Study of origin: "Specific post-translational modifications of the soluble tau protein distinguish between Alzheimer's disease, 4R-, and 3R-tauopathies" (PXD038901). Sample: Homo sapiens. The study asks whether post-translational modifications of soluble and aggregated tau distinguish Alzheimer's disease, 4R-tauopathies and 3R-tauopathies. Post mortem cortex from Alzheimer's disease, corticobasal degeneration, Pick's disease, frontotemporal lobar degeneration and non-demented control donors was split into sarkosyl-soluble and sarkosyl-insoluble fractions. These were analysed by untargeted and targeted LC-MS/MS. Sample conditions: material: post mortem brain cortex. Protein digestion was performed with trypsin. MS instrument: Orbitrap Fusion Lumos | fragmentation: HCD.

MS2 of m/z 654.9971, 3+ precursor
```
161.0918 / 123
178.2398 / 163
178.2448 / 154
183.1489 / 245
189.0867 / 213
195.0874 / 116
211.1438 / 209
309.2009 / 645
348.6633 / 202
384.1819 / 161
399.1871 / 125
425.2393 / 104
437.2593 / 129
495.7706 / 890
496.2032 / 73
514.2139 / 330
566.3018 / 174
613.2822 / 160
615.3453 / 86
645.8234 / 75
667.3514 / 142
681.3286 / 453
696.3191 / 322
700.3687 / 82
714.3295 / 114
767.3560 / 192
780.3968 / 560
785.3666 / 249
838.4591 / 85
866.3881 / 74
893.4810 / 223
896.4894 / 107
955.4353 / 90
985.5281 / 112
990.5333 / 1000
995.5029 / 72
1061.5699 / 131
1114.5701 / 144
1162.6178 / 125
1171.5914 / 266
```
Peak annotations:
990.5333,y10
495.7706,y10++
309.2009,y3
780.3968,y8
681.3286,y7
514.2139,int. PTAED
183.1489,int. PL-CO
893.4810,y9
189.0867,b2
211.1438,int. PL
566.3018,y6
613.2822,int. PTAEDV
1061.5699,y11
437.2593,y5
1162.6178,y12
399.1871,int. PTAE
161.0918,a2
425.2393,int. PLVD
955.4353,b10-H2O
Top candidate: STPTAEDVTAPLVDEGAPGK[+8.0142]
Confidence: 99%
Calculated mass: 1961.9673 Da; Precursor error: +1.1 ppm; Matched intensity: 66%; Order taken from the database: S1-T2, P3-V8, G16-A17, P18-K20